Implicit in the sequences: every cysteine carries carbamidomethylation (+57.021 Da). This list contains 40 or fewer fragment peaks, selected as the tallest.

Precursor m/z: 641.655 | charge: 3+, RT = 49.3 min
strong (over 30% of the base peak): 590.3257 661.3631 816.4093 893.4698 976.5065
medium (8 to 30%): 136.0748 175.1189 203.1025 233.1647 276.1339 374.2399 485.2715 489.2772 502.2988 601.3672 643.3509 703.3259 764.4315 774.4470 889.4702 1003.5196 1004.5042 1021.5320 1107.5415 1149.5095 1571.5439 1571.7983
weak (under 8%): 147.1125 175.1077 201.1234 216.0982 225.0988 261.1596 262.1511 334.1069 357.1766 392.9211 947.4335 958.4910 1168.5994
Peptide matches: {"TTEKNELMSDIATNISR": "almost certain, 99%"}
Modifications: none; Share of listed intensity explained: 63%; Bonds covered: 11 of 16; Protein: Putative programmed cell death 6-interacting protein (A0A3Q0KIV9); Protein positions: 690-706
Fragment ions: a2 at 175.1077; y1 at 175.1189; internal-IS at 201.1234; b2 at 203.1025; internal-TN at 216.0982; y2 at 262.1511; internal-MSD at 334.1069; internal-NEL at 357.1766; internal-KNEL at 485.2715; y4 at 489.2772; y5 at 590.3257; y6-H2O at 643.3509; y6 at 661.3631; b6 at 703.3259; y7 at 774.4470; b7 at 816.4093; y8 at 889.4702; y9-H2O at 958.4910; y9 at 976.5065; y10 at 1107.5415; b10 at 1149.5095

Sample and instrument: Organism: Schistosoma mansoni. Sample conditions: material: esophageal fragment; time: adult, 45 days after mouse infection. Protein digestion was performed with trypsin.